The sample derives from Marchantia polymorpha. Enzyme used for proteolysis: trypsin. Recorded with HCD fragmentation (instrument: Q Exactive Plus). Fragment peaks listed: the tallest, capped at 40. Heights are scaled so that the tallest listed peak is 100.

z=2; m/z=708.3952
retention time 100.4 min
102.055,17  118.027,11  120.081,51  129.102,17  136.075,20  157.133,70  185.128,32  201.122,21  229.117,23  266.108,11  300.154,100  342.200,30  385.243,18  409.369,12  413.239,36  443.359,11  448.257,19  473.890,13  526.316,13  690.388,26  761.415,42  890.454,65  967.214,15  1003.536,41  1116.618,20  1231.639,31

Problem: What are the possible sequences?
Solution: ALDLLEALEAMVK
Probability correct: 99%

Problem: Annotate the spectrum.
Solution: 448.257 = y4+, 690.388 = y6+, 761.415 = y7+, 890.454 = y8+, 1003.536 = y9+, 1116.618 = y10+, 1231.639 = y11+, 185.128 = b2+, 300.154 = b3+, 413.239 = b4+, 526.316 = b5+, 129.102 = y1-H2O+, 157.133 = a2+, 385.243 = a4+, 201.122 = internal LD-CO, 229.117 = internal LD, 342.200 = internal LDL, 102.055 = imm(E)

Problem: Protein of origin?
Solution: SAP domain-containing protein (AXG93_4324s1300, A0A176W175), residues 575 to 587.

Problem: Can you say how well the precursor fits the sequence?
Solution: Computed m/z 708.3944, giving +1.2 ppm error.